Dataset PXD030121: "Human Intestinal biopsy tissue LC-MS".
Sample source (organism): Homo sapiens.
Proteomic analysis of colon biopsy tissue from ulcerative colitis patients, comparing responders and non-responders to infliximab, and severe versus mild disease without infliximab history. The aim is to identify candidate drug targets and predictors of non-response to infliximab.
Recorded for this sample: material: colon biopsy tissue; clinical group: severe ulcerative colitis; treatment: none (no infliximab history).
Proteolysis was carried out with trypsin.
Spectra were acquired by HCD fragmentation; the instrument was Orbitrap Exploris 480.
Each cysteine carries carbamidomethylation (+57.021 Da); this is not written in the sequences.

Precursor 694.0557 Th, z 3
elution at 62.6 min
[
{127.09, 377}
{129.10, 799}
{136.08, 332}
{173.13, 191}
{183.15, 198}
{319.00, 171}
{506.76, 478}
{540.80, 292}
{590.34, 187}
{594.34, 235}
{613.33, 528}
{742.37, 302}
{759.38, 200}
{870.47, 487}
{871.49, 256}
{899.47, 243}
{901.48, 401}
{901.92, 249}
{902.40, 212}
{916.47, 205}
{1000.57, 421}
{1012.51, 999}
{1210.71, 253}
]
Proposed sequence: RLDIDEKPLVVQLNWNK (confidence 0.90)
Modified residues: none | Elemental formula: C94H154N26O27 | Theoretical neutral mass: 2079.1477 Da | Mass error: -1.2 ppm | Bond coverage: 5 of 16 | Observed mass: 2079.145 Da
Explained peaks: 127.09 b2-NH3++ | 129.10 y1-H2O | 540.80 b9++ | 590.34 b10++ | 613.33 b5 | 742.37 b6 | 870.47 b7 | 901.48 y7 | 1000.57 y8 | 1210.71 y10